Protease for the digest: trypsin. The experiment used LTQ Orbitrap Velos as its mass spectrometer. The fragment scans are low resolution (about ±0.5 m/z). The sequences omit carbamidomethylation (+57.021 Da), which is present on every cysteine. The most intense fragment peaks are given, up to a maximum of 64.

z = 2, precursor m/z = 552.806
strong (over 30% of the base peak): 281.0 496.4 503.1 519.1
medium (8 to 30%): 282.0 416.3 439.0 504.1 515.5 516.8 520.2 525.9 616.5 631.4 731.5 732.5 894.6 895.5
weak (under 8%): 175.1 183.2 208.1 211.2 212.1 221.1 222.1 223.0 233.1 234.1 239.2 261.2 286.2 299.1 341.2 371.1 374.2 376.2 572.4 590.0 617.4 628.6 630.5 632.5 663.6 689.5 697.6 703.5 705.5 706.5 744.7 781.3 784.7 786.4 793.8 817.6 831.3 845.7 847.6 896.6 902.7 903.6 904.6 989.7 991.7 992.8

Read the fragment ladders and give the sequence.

The neutral mass of the precursor (m/z 552.806, 2+) is 1103.597 Da.

y ladder, starting at 19.018 for water plus a proton, read from the C-terminus:
y1 175.1: +156.1 = R
y ion 416.3: +241.2 = possibly K/Q + L/I
y ion 515.5: +99.2 = V
y ion 616.5: +101.0 = T
y ion 731.5: +115.0 = D
y ion 894.6: +163.1 = Y
y ion 991.7: +97.1 = P
Going from the last y ion to the whole peptide (MH+): 112.9 = L/I

The b ladder begins at 1.007 (a proton) and is read from the N-terminus:
b2 211.2: +210.2 = possibly L/I + P
b3 374.2: +163.0 = Y
b ion 689.5: +315.3 = possibly E + W
b ion 817.6: +128.1 = possibly K/Q, or A + G
Interval from the last b ion to the full peptide (MH+ less H2O): 269.0 = possibly L/I + R

Between the cleavages of b 817.6 and y 175.1, by the precursor mass: 112.9 = L/I

So far the sequence reads LPYDTV<128.1>LR, with masses in place of the unread parts. Each L may be isoleucine.

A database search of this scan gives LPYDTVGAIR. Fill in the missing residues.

- GA: calculated 128.059, observed 128.1
Total: 1103.598 Da calculated, 1103.597 Da from the precursor.

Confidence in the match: 0.99
Peak identities: y1+ (175.1); y4+ (416.3); y5+ (515.5); y6+ (616.5); y7+ (731.5); y8+ (894.6); y9+ (991.7); y9++ (496.4); b2+ (211.2); b3+ (374.2); b6+ (689.5); b8+ (817.6); y8-H2O++ (439.0); b5-H2O+ (572.4); a2+ (183.2); y6+ iso1 (617.4); y7+ iso1 (732.5); y8+ iso1 (895.5)